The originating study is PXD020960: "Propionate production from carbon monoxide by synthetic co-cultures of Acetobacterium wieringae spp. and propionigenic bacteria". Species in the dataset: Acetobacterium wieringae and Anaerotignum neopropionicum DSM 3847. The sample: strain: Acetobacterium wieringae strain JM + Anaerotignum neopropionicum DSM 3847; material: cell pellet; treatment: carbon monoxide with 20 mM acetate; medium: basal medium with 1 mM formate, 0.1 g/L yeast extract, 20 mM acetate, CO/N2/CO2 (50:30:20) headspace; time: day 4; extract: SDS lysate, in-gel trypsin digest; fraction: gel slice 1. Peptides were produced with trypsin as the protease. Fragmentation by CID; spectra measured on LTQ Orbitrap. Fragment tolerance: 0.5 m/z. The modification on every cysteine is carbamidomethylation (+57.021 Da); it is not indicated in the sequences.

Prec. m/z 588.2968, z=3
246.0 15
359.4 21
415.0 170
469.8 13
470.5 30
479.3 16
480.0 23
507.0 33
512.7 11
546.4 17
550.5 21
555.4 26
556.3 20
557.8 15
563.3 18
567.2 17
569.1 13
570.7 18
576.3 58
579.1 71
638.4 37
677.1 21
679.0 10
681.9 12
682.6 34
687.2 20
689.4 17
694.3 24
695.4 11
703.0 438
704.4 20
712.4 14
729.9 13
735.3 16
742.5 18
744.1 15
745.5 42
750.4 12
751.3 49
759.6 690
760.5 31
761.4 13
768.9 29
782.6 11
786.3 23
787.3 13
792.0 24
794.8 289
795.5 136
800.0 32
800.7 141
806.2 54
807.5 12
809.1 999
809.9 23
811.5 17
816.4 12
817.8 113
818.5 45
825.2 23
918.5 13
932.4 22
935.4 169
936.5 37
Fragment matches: b13 2+ at 809.1, b12 2+ at 759.6, b11 2+ at 703.0, y7 2+ at 415.0, b7 at 935.4, y13 2+ at 800.7, b6 at 806.2, b7 13C at 936.5, b10 2+ at 638.4, y3 at 359.4
Match: YNRENEESRPELVK - 99%
Mods: none
Formula: C74H119N23O27
Monoisotopic mass: 1761.8646 Da
Mass error: +2.3 ppm
Matched intensity: 62%
Bonds covered: 7 of 13
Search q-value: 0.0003
Stretches of unproven order: N2-E6, S8-P10